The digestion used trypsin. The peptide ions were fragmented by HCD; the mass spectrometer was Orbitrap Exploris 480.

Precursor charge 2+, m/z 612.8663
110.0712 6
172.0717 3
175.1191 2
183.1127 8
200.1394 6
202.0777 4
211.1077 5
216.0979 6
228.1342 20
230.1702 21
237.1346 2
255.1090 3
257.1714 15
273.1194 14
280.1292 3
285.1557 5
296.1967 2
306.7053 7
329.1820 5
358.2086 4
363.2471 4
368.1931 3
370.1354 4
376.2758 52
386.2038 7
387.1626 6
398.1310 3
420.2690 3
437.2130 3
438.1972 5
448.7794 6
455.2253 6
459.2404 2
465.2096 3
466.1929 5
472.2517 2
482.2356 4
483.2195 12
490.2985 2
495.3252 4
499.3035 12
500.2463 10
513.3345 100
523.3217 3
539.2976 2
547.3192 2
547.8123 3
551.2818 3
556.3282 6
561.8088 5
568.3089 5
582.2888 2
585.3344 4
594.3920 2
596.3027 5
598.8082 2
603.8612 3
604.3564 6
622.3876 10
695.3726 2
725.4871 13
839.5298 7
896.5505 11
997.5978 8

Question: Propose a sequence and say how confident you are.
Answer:
1) LNTGNIVHK[+229.1629] (0.99)

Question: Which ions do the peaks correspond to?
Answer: {"110.0712": "immonium H", "172.0717": "int GN", "200.1394": "a2", "211.1077": "b2-NH3", "216.0979": "int NT", "228.1342": "b2", "230.1702": "cleaved tag", "237.1346": "int VH", "255.1090": "int NTG-H2O", "273.1194": "int NTG", "285.1557": "int GNI", "329.1820": "b3", "358.2086": "a4", "363.2471": "y4++", "368.1931": "b4-H2O", "376.2758": "y1", "386.2038": "b4", "387.1626": "int NTGN", "420.2690": "y5++", "448.7794": "y6++", "472.2517": "a5", "482.2356": "b5-H2O", "483.2195": "b5-NH3", "490.2985": "y7-H2O++", "495.3252": "y2-H2O", "499.3035": "y7++", "500.2463": "b5", "513.3345": "y2", "547.3192": "y8-H2O++", "547.8123": "y8-NH3++", "556.3282": "y8++", "594.3920": "y3-H2O", "596.3027": "b6-NH3", "603.8612": "precursor-H2O++", "604.3564": "precursor-NH3++", "695.3726": "b7-NH3", "725.4871": "y4", "839.5298": "y5", "896.5505": "y6", "997.5978": "y7"}

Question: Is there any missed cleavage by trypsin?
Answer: No, none.

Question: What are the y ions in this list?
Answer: y1, y2, y4, y5, y6, y7 and y8.